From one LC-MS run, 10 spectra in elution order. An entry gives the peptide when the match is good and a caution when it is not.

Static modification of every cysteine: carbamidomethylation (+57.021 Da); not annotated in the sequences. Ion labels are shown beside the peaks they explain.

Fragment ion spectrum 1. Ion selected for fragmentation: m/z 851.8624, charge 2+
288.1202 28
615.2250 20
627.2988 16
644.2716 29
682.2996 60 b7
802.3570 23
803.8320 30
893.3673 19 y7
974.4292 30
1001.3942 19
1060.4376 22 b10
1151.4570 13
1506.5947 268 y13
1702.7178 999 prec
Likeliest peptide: PVPDSGEQSYHGCNR
Assignment confidence: 0.85
Alternative assignments: other, 0.15

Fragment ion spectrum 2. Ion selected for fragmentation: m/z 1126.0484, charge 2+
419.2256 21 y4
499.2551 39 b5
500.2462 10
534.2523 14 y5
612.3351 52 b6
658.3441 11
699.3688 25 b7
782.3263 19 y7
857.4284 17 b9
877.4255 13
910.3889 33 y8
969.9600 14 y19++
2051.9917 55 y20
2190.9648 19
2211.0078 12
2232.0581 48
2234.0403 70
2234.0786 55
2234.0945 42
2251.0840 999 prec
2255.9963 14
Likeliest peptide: AQLN(deam)AISGTGNVTIQM(ox)TDASNK
Assignment confidence: 0.85
Alternative assignments: other, 0.15

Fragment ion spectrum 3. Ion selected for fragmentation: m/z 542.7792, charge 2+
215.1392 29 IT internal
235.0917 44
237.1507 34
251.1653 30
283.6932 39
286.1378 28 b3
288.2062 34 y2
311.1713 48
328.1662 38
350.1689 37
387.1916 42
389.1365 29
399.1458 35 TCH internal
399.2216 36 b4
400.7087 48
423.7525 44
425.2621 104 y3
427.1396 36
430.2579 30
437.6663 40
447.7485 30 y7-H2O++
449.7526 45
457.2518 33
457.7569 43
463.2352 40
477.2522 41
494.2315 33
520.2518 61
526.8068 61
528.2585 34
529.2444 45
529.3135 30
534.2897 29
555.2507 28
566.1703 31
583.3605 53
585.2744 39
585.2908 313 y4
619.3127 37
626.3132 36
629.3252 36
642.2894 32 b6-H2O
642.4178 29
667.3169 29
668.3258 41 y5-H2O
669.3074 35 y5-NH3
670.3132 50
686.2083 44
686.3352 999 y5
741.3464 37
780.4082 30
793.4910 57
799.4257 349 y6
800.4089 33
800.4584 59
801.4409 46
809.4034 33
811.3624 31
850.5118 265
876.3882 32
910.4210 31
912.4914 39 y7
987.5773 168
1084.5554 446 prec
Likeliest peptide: GDIITCHIR
Assignment confidence: 0.99

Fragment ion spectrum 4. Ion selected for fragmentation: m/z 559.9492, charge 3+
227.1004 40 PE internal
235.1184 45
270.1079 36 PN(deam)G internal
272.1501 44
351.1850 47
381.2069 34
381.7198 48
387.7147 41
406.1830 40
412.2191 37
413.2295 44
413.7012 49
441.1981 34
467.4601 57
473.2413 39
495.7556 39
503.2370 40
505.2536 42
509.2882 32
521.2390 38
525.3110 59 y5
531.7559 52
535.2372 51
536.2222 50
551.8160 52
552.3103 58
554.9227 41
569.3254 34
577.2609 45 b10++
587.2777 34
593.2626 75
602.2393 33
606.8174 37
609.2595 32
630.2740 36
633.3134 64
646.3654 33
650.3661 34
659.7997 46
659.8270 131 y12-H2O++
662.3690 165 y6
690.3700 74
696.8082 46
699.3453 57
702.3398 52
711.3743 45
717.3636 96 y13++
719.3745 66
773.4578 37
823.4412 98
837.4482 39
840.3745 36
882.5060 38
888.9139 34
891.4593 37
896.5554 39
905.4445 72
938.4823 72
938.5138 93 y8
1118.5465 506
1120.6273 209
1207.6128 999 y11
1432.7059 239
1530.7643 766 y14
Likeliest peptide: FPPEPN(deam)GYLHIGHAK
Assignment confidence: 0.65
Alternative assignments: other, 0.35

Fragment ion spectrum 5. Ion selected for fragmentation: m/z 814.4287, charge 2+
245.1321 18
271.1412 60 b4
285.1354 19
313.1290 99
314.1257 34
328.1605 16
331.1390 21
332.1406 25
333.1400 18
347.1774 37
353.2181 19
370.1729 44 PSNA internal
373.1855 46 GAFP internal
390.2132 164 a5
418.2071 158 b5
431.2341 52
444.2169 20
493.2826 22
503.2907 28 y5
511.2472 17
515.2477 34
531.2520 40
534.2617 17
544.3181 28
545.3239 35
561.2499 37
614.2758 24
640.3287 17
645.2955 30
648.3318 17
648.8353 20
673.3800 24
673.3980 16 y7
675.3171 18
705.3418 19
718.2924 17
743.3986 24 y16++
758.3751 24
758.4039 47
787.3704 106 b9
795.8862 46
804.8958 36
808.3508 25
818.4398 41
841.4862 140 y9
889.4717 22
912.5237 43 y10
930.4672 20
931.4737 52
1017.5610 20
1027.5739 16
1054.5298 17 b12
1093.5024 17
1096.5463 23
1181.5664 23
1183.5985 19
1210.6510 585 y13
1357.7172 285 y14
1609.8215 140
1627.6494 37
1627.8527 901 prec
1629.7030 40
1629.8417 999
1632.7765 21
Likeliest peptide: AAGAFPSNAPAVASAAVR
Assignment confidence: 0.90

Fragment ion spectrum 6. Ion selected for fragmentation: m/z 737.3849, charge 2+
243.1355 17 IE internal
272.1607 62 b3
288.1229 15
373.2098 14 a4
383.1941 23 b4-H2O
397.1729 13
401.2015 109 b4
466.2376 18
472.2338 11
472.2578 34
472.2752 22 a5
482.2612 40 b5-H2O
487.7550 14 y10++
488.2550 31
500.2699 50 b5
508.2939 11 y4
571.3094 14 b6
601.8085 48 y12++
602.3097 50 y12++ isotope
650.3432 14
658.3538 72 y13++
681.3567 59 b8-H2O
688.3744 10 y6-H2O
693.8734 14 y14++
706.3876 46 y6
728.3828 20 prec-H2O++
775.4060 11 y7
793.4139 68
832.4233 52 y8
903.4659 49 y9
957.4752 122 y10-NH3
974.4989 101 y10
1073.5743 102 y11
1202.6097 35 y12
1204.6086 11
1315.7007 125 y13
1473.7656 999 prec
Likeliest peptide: SAIEVAAGS(-h2o)PTYLGR
Assignment confidence: 0.70
Alternative assignments: other, 0.30

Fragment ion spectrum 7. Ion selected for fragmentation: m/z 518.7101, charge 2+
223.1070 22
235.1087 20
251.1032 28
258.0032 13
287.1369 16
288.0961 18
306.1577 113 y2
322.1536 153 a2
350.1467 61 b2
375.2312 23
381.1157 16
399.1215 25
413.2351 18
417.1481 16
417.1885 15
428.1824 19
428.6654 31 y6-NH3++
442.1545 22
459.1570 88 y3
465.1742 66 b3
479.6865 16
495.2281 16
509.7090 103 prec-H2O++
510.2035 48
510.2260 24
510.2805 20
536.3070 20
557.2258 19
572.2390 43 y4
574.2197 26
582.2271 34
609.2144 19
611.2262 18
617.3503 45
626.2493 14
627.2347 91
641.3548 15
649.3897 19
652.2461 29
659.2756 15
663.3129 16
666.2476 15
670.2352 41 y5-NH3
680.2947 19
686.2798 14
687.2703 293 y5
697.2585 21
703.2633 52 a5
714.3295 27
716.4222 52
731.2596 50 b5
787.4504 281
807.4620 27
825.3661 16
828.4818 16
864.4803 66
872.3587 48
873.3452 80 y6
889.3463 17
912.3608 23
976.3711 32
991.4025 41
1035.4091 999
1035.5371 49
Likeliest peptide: YWDIEMR and an aluminium ion in place of three protons (+23.958 Da), position not fixed by the fragments
Assignment confidence: 0.90

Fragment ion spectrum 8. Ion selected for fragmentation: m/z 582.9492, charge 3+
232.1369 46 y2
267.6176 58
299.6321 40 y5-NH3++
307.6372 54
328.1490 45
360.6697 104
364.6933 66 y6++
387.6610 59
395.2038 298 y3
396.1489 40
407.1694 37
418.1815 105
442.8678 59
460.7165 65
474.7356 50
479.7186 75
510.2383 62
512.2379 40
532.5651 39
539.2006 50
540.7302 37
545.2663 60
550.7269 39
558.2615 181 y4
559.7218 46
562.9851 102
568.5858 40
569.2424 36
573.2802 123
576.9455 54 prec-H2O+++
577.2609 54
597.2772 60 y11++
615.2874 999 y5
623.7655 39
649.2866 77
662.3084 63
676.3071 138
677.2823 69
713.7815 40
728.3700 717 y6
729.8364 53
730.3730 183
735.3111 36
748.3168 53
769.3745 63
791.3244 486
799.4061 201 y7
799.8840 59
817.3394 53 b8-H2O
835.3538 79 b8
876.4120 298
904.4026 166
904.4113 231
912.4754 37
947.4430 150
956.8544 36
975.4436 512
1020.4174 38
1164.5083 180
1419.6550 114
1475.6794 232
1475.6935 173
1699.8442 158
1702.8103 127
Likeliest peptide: NITPQAADIALGYYGR with an aluminium ion in place of three protons (+23.958 Da) (unlocalised)
Assignment confidence: 0.90

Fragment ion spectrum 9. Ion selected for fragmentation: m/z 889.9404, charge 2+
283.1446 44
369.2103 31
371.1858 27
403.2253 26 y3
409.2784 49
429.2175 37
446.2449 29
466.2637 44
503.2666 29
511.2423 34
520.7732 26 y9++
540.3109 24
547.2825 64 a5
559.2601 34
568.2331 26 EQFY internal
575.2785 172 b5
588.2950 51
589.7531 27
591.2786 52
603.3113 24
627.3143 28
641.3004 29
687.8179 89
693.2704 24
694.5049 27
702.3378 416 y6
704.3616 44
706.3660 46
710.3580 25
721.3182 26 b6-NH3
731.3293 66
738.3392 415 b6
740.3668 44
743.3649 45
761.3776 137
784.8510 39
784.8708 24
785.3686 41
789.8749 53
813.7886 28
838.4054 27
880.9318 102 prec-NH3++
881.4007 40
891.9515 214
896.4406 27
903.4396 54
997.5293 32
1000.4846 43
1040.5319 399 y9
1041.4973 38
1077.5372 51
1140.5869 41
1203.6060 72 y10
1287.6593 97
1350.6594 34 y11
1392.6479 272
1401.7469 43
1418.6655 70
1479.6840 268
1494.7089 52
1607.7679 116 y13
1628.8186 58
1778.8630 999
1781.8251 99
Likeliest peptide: GLEQFYPQLPSDIDR isolated at M+1
Assignment confidence: 0.80
Alternative assignments: other, 0.20

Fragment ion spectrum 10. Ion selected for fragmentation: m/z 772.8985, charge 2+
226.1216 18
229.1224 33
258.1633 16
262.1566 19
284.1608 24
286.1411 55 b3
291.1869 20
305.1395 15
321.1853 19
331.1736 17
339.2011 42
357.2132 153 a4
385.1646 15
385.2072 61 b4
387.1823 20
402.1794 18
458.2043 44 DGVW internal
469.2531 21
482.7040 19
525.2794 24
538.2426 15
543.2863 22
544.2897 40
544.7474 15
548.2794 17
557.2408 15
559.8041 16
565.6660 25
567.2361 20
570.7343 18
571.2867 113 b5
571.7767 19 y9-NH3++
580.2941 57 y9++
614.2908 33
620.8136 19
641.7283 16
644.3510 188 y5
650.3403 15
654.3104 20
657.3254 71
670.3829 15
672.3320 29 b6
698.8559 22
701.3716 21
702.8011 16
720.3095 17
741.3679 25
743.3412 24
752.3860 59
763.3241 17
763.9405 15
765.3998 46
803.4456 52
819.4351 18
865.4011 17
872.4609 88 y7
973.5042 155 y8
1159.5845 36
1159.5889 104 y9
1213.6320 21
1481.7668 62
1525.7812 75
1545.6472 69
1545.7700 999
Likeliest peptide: LDGVWTVEPWVSR isolated at M+1
Assignment confidence: 0.99

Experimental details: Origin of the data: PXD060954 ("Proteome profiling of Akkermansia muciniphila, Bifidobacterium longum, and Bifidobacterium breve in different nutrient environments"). This one is from Akkermansia muciniphila ATCC BAA-835. The study asks how glycans shape growth and protein expression of Akkermansia muciniphila, Bifidobacterium breve and Bifidobacterium longum in monoculture and pairwise co-culture. Cultures were grown anaerobically for 24 h in BHI base medium alone or with glucose + N-acetylglucosamine, mucin or arabinoxylan, with three biological replicates each, and analysed by label-free proteomics. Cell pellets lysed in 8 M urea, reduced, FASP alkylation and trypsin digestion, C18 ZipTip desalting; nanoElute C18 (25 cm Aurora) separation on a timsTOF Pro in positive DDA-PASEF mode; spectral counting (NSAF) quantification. Sample details: strain: ATCC BAA-835; treatment: monoculture; medium: BHI base medium; material: cell pellet; time: 24 h. Digestion was done with trypsin. Instrument of acquisition: timsTOF Pro.